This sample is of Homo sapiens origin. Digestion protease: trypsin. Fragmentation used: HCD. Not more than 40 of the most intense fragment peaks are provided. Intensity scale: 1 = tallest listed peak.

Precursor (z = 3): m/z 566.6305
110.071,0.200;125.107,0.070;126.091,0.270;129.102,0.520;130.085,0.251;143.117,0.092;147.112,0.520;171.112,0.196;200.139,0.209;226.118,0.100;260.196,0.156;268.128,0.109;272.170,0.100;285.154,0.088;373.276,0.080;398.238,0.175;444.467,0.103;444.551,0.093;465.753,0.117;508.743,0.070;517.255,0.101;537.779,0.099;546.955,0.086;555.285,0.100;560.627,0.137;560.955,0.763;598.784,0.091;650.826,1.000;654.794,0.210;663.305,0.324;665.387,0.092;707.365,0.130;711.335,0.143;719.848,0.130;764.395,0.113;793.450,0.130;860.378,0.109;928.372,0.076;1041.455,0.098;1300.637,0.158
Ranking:
- [Acetyl]-KNIPEGSHQYELLK, 0.99
Modifications: acetylation on the N-terminus; Monoisotopic mass: 1696.8784 Da; Cleavages seen: 11 of 13; Neutral mass: 1696.870 Da; Residues whose order the peaks leave open: P4-E5, G6-S7
Peak labels:
110.07 Imm-H
129.10 y1-H2O
130.09 y1-NH3
143.12 a1
147.11 y1
171.11 b1
260.20 y2
268.13 b2-NH3
285.15 b2
373.28 y3
398.24 b3
465.75 y7²⁺
508.74 b9-NH3²⁺
517.26 b9²⁺
537.78 y9²⁺
560.63 precursor-H2O³⁺
560.96 precursor-NH3³⁺
598.78 b10²⁺
650.83 y11²⁺
654.79 b11-NH3²⁺
663.31 b11²⁺
665.39 y5
707.37 y12²⁺
711.34 b12-NH3²⁺
719.85 b12²⁺
764.40 y13²⁺
793.45 y6
1300.64 y11